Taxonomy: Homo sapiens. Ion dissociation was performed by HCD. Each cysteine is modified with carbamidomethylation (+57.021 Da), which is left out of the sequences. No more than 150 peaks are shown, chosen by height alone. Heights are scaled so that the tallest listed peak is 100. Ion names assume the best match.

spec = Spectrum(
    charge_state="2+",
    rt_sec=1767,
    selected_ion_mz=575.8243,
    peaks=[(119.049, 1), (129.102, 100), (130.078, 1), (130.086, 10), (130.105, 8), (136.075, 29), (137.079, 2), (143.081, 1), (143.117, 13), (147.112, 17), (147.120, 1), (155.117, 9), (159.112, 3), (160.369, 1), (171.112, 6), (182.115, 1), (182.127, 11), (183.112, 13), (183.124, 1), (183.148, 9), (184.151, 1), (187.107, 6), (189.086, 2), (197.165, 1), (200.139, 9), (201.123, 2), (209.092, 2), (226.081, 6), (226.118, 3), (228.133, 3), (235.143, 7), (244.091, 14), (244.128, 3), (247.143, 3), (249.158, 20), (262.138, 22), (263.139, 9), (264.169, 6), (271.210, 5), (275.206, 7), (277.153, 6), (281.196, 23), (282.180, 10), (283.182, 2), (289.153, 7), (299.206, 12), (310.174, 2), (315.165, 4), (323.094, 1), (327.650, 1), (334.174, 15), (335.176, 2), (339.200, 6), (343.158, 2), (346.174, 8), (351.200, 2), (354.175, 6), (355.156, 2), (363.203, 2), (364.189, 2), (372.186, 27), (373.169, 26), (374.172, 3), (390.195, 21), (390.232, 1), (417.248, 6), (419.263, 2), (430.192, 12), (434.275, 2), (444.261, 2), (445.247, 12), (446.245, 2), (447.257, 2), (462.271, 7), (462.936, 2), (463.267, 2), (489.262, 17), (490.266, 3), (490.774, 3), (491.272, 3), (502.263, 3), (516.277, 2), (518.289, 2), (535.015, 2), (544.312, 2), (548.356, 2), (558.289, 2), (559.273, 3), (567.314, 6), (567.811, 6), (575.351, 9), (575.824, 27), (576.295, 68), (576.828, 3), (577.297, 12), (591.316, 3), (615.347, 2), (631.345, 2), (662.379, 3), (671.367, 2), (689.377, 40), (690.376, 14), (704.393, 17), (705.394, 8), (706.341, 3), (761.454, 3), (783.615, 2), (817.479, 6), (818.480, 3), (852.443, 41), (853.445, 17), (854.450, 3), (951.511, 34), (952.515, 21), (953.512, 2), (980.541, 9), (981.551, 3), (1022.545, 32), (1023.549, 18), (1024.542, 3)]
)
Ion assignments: 147.112 y1, 262.138 y2, 390.195 y3, 489.262 y4, 689.377 y6, 852.443 y7, 951.511 y8, 1022.545 y9, 200.139 b2, 299.206 b3, 462.271 b4, 662.379 b6, 761.454 b7, 129.102 y1-H2O, 130.086 y1-NH3, 244.128 y2-H2O, 372.186 y3-H2O, 373.169 y3-NH3, 558.289 y5-H2O, 559.273 y5-NH3, 671.367 y6-H2O, 182.127 b2-H2O, 183.112 b2-NH3, 281.196 b3-H2O, 282.180 b3-NH3, 444.261 b4-H2O, 445.247 b4-NH3, 271.210 a3, 434.275 a4, 567.314 prec-NH3++, 575.824 prec++, 143.117 internal AV-CO, 159.112 internal SV-CO, 171.112 internal AV, 187.107 internal SV, 201.123 internal IS, 228.133 internal VQ, 235.143 internal VY-CO, 244.091 internal QD, 249.158 internal YI-CO, 263.139 internal VY, 277.153 internal YI, 315.165 internal SVQ, 334.174 internal AVY, 343.158 internal VQD, 430.192 internal SVQD, 447.257 internal AVYI, 136.075 imm Y, 130.105 y1-H2O iso1, 137.079 imm Y iso1, 283.182 b3-NH3 iso1, 335.176 internal AVY iso1, 374.172 y3-NH3 iso1, 490.266 y4 iso1, 567.811 prec-NH3++ iso1, 690.376 y6 iso1, 853.445 y7 iso1, 854.450 y7 iso2, 952.515 y8 iso1, 953.512 y8 iso2, 1023.549 y9 iso1
Ranked matches:
- KAVYISVQDK (99%)
Mods: none
Matched intensity: 74%
Protein match: Protein PBDC1 (PBDC1, Q9BVG4)
Position in protein: 156-165
Taxon: Homo sapiens
Measured neutral mass: 1149.634 Da
Stretches of unproven order: I5-S6